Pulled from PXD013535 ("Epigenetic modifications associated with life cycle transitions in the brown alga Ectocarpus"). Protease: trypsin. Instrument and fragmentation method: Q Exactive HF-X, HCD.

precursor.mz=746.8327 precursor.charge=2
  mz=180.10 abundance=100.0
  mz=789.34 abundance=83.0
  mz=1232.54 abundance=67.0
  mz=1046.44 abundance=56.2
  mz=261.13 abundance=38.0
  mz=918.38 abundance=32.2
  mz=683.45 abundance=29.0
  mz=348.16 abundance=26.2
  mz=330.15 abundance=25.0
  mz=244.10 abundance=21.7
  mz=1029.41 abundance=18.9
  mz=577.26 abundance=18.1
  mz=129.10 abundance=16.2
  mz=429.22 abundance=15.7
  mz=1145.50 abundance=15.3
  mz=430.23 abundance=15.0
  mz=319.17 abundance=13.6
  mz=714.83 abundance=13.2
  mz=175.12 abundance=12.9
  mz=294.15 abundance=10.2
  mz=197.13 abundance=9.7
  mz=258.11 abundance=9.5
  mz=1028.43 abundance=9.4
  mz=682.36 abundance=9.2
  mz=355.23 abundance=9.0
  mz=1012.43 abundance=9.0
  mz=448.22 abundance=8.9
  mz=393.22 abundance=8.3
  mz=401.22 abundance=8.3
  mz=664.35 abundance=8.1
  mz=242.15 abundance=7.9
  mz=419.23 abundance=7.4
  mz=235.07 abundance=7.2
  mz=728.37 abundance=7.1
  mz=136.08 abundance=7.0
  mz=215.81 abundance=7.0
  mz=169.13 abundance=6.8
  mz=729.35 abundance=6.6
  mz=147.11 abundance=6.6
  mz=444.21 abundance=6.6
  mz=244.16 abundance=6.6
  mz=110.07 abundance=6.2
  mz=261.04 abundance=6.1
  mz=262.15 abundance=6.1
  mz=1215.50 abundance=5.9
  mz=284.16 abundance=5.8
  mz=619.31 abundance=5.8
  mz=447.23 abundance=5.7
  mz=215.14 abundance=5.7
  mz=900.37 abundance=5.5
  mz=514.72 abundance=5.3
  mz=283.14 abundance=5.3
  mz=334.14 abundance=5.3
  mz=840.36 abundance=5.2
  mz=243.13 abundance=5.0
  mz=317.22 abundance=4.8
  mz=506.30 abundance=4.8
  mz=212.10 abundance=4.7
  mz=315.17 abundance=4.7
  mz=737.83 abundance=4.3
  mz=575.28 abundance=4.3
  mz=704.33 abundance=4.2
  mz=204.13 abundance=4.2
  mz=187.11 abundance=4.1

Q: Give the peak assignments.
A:
y1 +R 175.12
y2 +S 262.15
y3 +G 319.17
y4 +E 448.22
y5 +E 577.26
y7 +PD 789.34
y8 +E 918.38
y9 +Q 1046.44
y10 +V 1145.50
y11 +S 1232.54
b2 +LM[Oxidation] 261.13
b3 +S 348.16
b4 +V 447.23
b5 +Q 575.28
b6 +E 704.33
y8-H2O 900.37
y9-NH3 1029.41
y11-NH3 1215.50
b2-CH4SO 197.13
b3-CH4SO 284.16
b3-H2O 330.15
b4-H2O 429.22
a4 419.23
precursor-CH4SO²⁺ 714.83
precursor-H2O²⁺ 737.83
internal SV 187.11
internal M[Oxidation]S 235.07
internal QE 258.11
internal SVQ 315.17
internal M[Oxidation]SV 334.14
internal SVQE 444.21

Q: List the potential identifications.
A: LM[Oxidation]SVQEPDEEGSR
Assignment confidence: 0.99

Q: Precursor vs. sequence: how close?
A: Compared with the calculated m/z (746.8328), the error amounts to -0.2 ppm.

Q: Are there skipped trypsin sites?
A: None were missed.